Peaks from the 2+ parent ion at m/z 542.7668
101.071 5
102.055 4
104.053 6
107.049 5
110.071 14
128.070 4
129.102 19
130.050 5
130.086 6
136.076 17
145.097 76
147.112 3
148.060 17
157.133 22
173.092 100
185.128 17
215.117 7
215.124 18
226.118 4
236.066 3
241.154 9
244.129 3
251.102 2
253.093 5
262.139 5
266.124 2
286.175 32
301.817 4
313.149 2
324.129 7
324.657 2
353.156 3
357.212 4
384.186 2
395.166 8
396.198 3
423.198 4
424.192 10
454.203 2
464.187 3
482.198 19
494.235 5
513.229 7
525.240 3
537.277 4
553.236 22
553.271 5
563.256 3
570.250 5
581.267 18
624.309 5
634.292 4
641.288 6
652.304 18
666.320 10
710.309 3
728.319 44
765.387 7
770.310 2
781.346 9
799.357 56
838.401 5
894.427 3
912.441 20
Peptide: TAIASAGHEVE
Chance of being right: 99%
Alternative assignments: none
PTMs: none
Chemical formula: C45H73N13O18
Share of listed intensity explained: 63%
Cleavages seen: 8 of 10
Protein match: Ssr2857 protein (ssr2857, P73213)
Species: Synechocystis sp.
Stretches of unproven order: T1-A2, H8-E9
Ion assignments:
E immonium: 102.055
H immonium: 110.071
y1-H2O+: 130.050
a2+: 145.097
y1+: 148.060
int. AI-CO: 157.133
b2+: 173.092
int. AI: 185.128
int. AGH: 266.124
b3+: 286.175
int. GHE: 324.129
int. SAGH: 353.156
b4+: 357.212
int. AGHE: 395.166
int. GHEV: 423.198
y4+: 513.229
y5+: 570.250
y6+: 641.288
y7-H2O+: 710.309
y7+: 728.319
y8-H2O+: 781.346
y8+: 799.357
b9+: 838.401
y9-H2O+: 894.427
y9+: 912.441

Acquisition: The sample material stems from Synechocystis sp. PCC 6803. Experimental condition: strain: PCC 6803 wild type; material: cells; genotype: wild type carrying rhamnose-inducible FLAG-tagged protein plasmid; medium: CD medium, high-density cultivation; time: 24 h after rhamnose induction; extract: anti-FLAG co-immunoprecipitation eluate. For digestion, trypsin was used. Data were collected on Q Exactive HF. Charge deconvolution was applied to those fragments whose charge was readable.